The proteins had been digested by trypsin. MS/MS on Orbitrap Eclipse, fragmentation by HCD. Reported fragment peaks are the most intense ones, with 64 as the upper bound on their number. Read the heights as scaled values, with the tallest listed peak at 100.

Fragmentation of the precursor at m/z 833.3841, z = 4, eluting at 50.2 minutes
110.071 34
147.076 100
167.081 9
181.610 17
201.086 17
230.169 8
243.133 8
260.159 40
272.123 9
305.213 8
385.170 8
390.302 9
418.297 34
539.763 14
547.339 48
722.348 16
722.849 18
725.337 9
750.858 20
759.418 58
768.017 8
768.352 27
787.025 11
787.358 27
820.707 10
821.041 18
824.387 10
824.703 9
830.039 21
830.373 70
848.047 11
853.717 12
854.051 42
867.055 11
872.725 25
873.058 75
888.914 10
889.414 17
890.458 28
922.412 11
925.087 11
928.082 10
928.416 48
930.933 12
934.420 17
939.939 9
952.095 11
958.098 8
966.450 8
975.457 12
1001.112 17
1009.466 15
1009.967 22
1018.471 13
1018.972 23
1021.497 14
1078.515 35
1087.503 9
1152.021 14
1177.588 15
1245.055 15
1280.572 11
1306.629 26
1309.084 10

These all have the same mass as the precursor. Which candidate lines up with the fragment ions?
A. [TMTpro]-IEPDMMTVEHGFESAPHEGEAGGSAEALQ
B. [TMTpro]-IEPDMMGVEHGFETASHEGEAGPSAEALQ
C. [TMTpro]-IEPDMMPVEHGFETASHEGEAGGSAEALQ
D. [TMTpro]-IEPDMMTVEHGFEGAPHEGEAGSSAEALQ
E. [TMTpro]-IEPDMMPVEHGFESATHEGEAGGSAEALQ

Best fit: B
A count of matched b and y ions gives 9 for A, 20 for B, 8 for C, 8 for D and 8 for E.

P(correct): 0.99
Peak assignments: y1 at 147.076, b22^3 M+1 at 873.058, b4 at 759.418, b2 at 547.339, y2 at 260.159, b7 at 1078.515, immonium H at 110.071, b1 at 418.297, b5 at 890.458, b19^3 M+1 at 787.358, b9 at 1306.629, b22^3 at 872.725, b16^2 M+1 at 1018.972, b16-18^2 M+1 at 1009.967, b20^3 at 830.039, b11^2 at 750.858, b10^2 M+1 at 722.849, b13^2 M+1 at 889.414, int. EA at 201.086, b10^2 at 722.348, b8 at 1177.588, b16-18^2 at 1009.466, b6 at 1021.497, b16^2 at 1018.471, b21^3 at 853.717, b19^3 at 787.025, b13^2 at 888.914, b12^2 at 824.387, a1 at 390.302, int. AEA at 272.123, int. PSAE at 385.170, b18^3 at 768.017, y2-17 at 243.133, cleaved tag at 305.213